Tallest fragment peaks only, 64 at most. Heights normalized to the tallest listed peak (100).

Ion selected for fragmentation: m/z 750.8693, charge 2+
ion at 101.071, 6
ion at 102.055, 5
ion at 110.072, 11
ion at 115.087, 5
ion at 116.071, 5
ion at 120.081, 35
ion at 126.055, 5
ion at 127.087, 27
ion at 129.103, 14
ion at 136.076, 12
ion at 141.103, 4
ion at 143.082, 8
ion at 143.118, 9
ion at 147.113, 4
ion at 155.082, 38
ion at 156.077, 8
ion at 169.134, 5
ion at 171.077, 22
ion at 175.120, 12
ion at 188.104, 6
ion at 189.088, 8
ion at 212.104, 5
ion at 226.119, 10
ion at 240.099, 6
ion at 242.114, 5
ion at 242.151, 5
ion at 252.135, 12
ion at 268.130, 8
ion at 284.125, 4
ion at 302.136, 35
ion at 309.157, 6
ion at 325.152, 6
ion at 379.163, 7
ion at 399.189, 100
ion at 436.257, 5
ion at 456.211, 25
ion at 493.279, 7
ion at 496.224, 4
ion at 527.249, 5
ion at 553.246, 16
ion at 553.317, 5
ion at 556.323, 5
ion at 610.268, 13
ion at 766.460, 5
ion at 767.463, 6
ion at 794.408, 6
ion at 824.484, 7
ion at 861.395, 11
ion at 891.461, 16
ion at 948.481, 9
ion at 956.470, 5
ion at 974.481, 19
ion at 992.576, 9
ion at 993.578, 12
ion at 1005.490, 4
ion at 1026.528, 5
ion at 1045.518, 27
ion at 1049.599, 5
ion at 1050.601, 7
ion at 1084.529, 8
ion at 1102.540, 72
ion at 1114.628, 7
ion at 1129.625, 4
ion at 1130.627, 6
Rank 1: GPP[Oxidation]GPMGPPGLAGPPGE
Posterior probability: 0.80
Other candidates: GP[Oxidation]PGPMGPPGLAGPPGE (0.10); GPPGPM[Oxidation]GPPGLAGPPGE (0.05)
The site of the modification is ambiguous.
Ions assigned under the best match:
ion at 101.071, 6 (none)
ion at 102.055, 5 (imm. E)
ion at 110.072, 11 (none)
ion at 115.087, 5 (none)
ion at 116.071, 5 (none)
ion at 120.081, 35 (none)
ion at 126.055, 5 (none)
ion at 127.087, 27 (a2)
ion at 129.103, 14 (none)
ion at 136.076, 12 (none)
ion at 141.103, 4 (none)
ion at 143.082, 8 (P[Oxidation]G-CO internal)
ion at 143.118, 9 (none)
ion at 147.113, 4 (none)
ion at 155.082, 38 (b2)
ion at 156.077, 8 (none)
ion at 169.134, 5 (none)
ion at 171.077, 22 (P[Oxidation]G internal)
ion at 175.120, 12 (none)
ion at 188.104, 6 (none)
ion at 189.088, 8 (none)
ion at 212.104, 5 (none)
ion at 226.119, 10 (AGP internal)
ion at 240.099, 6 (none)
ion at 242.114, 5 (none)
ion at 242.151, 5 (GLA internal)
ion at 252.135, 12 (GPP internal)
ion at 268.130, 8 (b3)
ion at 284.125, 4 (y3-H2O)
ion at 302.136, 35 (y3)
ion at 309.157, 6 (GPPG internal)
ion at 325.152, 6 (b4)
ion at 379.163, 7 (none)
ion at 399.189, 100 (y4)
ion at 436.257, 5 (PPGLA internal)
ion at 456.211, 25 (y5)
ion at 493.279, 7 (PPGLAG internal)
ion at 496.224, 4 (PP[Oxidation]GPM internal)
ion at 527.249, 5 (y6)
ion at 553.246, 16 (b6)
ion at 553.317, 5 (none)
ion at 556.323, 5 (none)
ion at 610.268, 13 (b7)
ion at 766.460, 5 (none)
ion at 767.463, 6 (none)
ion at 794.408, 6 (y9)
ion at 824.484, 7 (none)
ion at 861.395, 11 (b10)
ion at 891.461, 16 (y10)
ion at 948.481, 9 (y11)
ion at 956.470, 5 (b11-H2O)
ion at 974.481, 19 (b11)
ion at 992.576, 9 (none)
ion at 993.578, 12 (none)
ion at 1005.490, 4 (none)
ion at 1026.528, 5 (none)
ion at 1045.518, 27 (b12)
ion at 1049.599, 5 (none)
ion at 1050.601, 7 (none)
ion at 1084.529, 8 (b13-H2O)
ion at 1102.540, 72 (b13)
ion at 1114.628, 7 (none)
ion at 1129.625, 4 (none)
ion at 1130.627, 6 (none)

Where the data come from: The sample: organism: Panthera tigris; material: bone; setting: modern museum specimen; extract: ammonium bicarbonate extraction, trypsin digestion. Digestion: trypsin. MS/MS on Orbitrap Exploris 480, fragmentation by HCD.